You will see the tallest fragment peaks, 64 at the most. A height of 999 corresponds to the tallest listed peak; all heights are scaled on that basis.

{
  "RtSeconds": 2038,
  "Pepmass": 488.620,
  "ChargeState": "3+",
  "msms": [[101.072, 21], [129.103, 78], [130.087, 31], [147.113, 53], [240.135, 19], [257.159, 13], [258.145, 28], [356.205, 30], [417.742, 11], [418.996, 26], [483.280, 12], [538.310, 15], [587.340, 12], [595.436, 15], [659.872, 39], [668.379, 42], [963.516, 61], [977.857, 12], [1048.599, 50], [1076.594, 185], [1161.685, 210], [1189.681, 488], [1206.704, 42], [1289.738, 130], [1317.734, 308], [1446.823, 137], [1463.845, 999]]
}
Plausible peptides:
1. RAQPPQRELLQK (confidence 0.99)
Mods: none
Elemental formula: C63H110N22O18
Calculated mass: 1462.8368 Da
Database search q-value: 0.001
Observed mass: 1462.838 Da
Peak annotations:
ion	m/z
imm(Q)	101.072
y(1)-H2O	129.103
y(1)-NH3	130.087
y(1)	147.113
y(2)-H2O	257.159
y(2)-NH3	258.145
b(3)	356.205
b(7)^2	417.742
b(8)	963.516
a(9)	1048.599
b(9)	1076.594
a(10)	1161.685
b(10)	1189.681
y(11)-H2O	1289.738
b(11)	1317.734
prec	1463.845

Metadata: The sample derives from Salmonella enterica subsp. enterica serovar Typhimurium str. 14028S. Experimental condition: strain: 14028s (NCTC 12023); genotype: wild type; material: whole cell lysate; treatment: growth temperature 20 °C; medium: LB medium. Peptides were generated by digestion with trypsin. Recorded on Q Exactive.